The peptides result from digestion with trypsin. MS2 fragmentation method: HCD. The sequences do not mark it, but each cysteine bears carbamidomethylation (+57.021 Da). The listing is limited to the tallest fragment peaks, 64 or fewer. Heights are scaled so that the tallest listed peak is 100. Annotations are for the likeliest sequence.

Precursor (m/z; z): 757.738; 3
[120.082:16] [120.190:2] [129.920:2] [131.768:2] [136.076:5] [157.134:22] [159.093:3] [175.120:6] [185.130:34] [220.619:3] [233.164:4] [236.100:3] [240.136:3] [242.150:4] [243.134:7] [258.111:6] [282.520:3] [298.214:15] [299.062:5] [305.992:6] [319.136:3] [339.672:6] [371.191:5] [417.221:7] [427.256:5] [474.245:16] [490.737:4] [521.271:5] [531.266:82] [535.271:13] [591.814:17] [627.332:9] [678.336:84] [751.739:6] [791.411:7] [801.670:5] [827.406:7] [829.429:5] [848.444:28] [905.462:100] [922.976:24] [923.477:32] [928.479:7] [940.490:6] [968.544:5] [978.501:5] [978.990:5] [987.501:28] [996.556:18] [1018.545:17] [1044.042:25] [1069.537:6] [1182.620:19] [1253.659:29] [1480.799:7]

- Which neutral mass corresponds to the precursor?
  2270.192 Da, which is the difference m/z − 1.00728 multiplied by 3.

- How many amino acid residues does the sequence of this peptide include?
  It contains 24 residues.

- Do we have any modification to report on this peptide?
  No, there is none to report.

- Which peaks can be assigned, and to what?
  175.120 (y1), 417.221 (y4), 474.245 (y5), 531.266 (y6), 678.336 (y7), 339.672 (y7²⁺), 848.444 (y9), 905.462 (y10), 1018.545 (y11), 922.976 (y20²⁺), 987.501 (y21²⁺), 1044.042 (y22²⁺), 185.130 (b2), 298.214 (b3), 427.256 (b4), 996.556 (b10), 1182.620 (b12), 591.814 (b12²⁺), 1253.659 (b13), 627.332 (b13²⁺), 1480.799 (b16), 978.501 (y21-H2O²⁺), 978.990 (y21-NH3²⁺), 157.134 (a2), 751.739 (p-H2O³⁺), 242.150 (internal-ALG), 243.134 (internal-LE), 258.111 (internal-EGA), 120.082 (immonium F), 923.477 (y20²⁺ 13C)

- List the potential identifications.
  * ALLEGADRGLGEALGGLFGGGGQR | 0.99

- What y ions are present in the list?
  y1, y4, y5, y6, y7, y9, y10, y11, y20, y21 and y22.

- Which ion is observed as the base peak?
  m/z 905.462 corresponds to y10, i.e. the last 10 residues (GGLFGGGGQR), charge 1+.